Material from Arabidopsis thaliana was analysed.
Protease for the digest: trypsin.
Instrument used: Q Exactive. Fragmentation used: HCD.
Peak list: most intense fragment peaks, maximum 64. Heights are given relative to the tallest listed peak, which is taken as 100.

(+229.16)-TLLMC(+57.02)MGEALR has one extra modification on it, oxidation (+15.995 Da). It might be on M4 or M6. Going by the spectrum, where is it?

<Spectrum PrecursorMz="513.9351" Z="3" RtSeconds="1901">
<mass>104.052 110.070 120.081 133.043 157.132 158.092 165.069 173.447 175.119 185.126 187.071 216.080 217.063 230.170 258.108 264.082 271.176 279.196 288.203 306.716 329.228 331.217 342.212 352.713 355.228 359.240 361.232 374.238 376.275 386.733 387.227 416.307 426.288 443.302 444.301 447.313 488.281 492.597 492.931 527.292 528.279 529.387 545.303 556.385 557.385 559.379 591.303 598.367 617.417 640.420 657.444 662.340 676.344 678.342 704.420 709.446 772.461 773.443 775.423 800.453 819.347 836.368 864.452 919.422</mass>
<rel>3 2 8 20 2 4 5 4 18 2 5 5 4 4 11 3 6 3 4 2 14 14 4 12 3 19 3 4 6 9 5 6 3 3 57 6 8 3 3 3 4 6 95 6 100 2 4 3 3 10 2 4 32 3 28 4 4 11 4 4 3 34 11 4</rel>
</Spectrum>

It is M4, and not M6, that fits y6 at 676.344, b4 at 704.420 and y7 at 836.368. Position of the modification: M4. Written out: (+229.16)-TLLM(+15.99)C(+57.02)MGEALR.

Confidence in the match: 0.99
Ion assignments: 175.12 = y1 +R, 288.20 = y2 +L, 359.24 = y3 +A, 488.28 = y4 +E, 545.30 = y5 +G, 676.34 = y6 +M, 836.37 = y7 +C(+57.02), 331.22 = b1 +(+229.16)-T, 444.30 = b2 +L, 557.39 = b3 +L, 704.42 = b4 +M(+15.99), 864.45 = b5 +C(+57.02), 158.09 = y1-NH3, 271.18 = y2-NH3, 342.21 = y3-NH3, 527.29 = y5-H2O, 528.28 = y5-NH3, 819.35 = y7-NH3, 426.29 = b2-H2O, 640.42 = b4-CH4SO, 800.45 = b5-CH4SO, 416.31 = a2, 529.39 = a3, 492.60 = p-CH4SO³⁺, 157.13 = internal-AL-CO, 185.13 = internal-AL, 187.07 = internal-GE, 258.11 = internal-GEA, 104.05 = M immonium, 133.04 = C(cam) immonium, 230.17 = tag ion, 492.93 = p-CH4SO³⁺+i